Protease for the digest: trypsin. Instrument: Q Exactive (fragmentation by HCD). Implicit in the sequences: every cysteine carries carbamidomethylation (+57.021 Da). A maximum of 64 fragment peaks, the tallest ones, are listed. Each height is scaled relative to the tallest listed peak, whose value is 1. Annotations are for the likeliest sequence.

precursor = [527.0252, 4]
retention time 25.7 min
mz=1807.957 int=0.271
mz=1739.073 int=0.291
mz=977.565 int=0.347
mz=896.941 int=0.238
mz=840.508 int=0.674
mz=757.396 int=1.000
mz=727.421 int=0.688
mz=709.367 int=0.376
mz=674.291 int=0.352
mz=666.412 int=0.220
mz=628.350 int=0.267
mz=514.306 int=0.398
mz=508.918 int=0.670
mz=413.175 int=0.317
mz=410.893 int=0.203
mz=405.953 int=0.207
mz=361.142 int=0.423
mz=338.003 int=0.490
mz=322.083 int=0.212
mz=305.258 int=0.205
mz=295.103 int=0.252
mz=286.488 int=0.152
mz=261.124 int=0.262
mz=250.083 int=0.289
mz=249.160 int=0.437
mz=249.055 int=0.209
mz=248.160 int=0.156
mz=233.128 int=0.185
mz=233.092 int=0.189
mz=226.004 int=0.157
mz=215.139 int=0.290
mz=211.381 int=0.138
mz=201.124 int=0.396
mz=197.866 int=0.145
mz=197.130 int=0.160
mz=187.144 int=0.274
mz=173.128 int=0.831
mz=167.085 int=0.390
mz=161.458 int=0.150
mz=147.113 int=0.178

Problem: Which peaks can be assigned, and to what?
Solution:
m/z 147.113: y1 +K
m/z 514.306: y4 +PNR
m/z 628.350: y5 +N
m/z 727.421: y6 +V
m/z 840.508: y7 +I
m/z 977.565: y8 +H
m/z 757.396: y12^2
m/z 201.124: b2 +LS
m/z 173.128: a2
m/z 674.291: internal PYEFH

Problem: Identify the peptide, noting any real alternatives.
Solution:
- LSLYDPYEFHIVNPNRK, probability 99%

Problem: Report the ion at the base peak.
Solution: It is y12^2 at m/z 757.396: the last 12 residues (PYEFHIVNPNRK), charge 2+.

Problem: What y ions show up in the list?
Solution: y1, y4, y5, y6, y7, y8 and y12.

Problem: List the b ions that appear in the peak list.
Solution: b2.